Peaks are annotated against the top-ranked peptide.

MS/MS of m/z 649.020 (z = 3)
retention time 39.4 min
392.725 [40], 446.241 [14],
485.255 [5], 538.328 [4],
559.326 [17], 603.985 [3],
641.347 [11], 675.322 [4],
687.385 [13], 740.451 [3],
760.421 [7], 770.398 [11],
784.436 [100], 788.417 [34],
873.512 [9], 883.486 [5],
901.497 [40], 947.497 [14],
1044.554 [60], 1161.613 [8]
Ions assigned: y7 784.44; y9 1044.55; y7 2+ 392.73; b8 901.50; b7 788.42; y5 559.33; y4 446.24; y8 947.50; y6 687.39; b6 641.35; b7-H2O 770.40; a8 873.51; b10 1161.61; a7 760.42; b8-H2O 883.49; b4 485.26
Best candidate: FHSLVGFLPYPQLSPSR (prob. 99%)
Mods: none; Monoisotopic mass: 1944.0258 Da; Share of listed intensity explained: 96%; Bond coverage: 9 of 16; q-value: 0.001; Observed mass: 1944.038 Da; Order not fixed by the main ion series: F1-L4, V5-G6, S14-R17

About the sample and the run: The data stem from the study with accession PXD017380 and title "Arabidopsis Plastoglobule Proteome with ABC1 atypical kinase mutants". The sample was taken from Arabidopsis thaliana. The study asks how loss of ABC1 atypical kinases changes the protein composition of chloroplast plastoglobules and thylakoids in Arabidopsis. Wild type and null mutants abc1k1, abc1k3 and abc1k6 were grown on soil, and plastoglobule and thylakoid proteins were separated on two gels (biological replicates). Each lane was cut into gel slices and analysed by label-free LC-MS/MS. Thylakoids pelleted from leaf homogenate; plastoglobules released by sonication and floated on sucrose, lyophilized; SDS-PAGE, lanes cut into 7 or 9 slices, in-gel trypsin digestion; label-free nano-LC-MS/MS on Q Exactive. Experimental condition: strain: Col-0; time: 2.5 weeks growth; medium: soil, 16 hour photoperiod. Digestion protease: trypsin. Which instrument? Q Exactive.